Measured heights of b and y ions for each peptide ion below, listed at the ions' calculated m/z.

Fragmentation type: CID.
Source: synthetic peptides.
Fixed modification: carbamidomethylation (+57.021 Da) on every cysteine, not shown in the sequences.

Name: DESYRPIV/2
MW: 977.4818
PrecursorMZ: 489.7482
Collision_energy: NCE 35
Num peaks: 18
231.170 1 y2
245.077 44 b2
324.197 1 y5 2+
326.140 1 b5 2+
328.223 15 y3
332.109 11 b3
367.713 1 y6 2+
374.667 2 b6 2+
431.209 26 b7 2+
432.235 3 y7 2+
484.324 13 y4
495.172 1 b4
647.388 23 y5
651.273 20 b5
734.420 100 y6
748.326 1 b6
861.410 23 b7
863.462 1 y7

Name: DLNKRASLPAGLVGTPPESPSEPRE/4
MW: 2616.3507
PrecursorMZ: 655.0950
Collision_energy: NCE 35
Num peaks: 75
201.111 1 y3 2+
229.118 1 b2
233.470 1 b6 3+
236.132 1 b4 2+
262.480 1 b7 3+
300.175 1 b8 3+
304.162 1 y2
309.148 1 y5 2+
314.182 1 b5 2+
343.161 1 b3
356.205 1 b10 3+
357.674 17 y6 2+
375.212 1 b11 3+
393.217 1 b7 2+
401.190 20 y7 2+
401.214 20 y3
445.930 1 b13 3+
449.759 1 b8 2+
471.256 1 b4
498.619 10 b15 3+
514.238 4 y9 2+
530.257 3 y4
562.315 2 b11 2+
563.321 95 b17 3+
606.335 9 b18 3+
613.288 3 y11 2+
617.289 14 y5
618.857 10 b12 2+
627.357 8 b5
635.346 16 b19 3+
641.799 6 y12 2+
667.697 1 b20 3+
668.391 10 b13 2+
691.333 2 y13 2+
696.708 11 b21 3+
696.902 11 b14 2+
698.394 1 b6
714.342 19 y6
716.375 3 y21 3+
739.722 16 b22 3+
747.425 100 b15 2+
747.875 100 y14 2+
759.073 2 y22 3+
776.386 2 y15 2+
785.426 3 b7
795.952 3 b16 2+
797.087 34 y23 3+
801.374 10 y7
811.905 3 y16 2+
834.782 1 y24 3+
844.478 3 b17 2+
860.431 13 y17 2+
898.510 1 b8
908.999 21 b18 2+
930.416 5 y8
952.515 19 b19 2+
960.489 1 y19 2+
995.563 1 b9
1027.469 10 y9
1044.558 1 b21 2+
1066.600 1 b10
1109.079 1 b22 2+
1123.622 1 b11
1124.522 4 y10
1138.106 1 y22 2+
1157.605 1 b23 2+
1225.570 1 y11
1235.656 1 b24 2+
1236.706 1 b12
1251.669 1 y24 2+
1282.591 1 y12
1335.774 1 b13
1381.659 1 y13
1392.796 1 b14
1493.844 1 b15

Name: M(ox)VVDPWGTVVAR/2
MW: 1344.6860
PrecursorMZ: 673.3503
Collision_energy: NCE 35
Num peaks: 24
246.156 6 y2
247.111 29 b2
301.685 1 y6 2+
345.224 10 y3
346.180 45 b3
443.251 11 y8 2+
444.293 13 y4
461.206 45 b4
545.341 4 y5
550.298 9 y10 2+
558.259 3 b5
599.833 5 y11 2+
602.362 35 y6
744.339 14 b6
788.441 5 y7
801.360 7 b7
885.494 100 y8
902.408 7 b8
1000.521 81 y9
1001.476 34 b9
1099.589 46 y10
1100.544 30 b10
1171.582 6 b11
1198.658 1 y11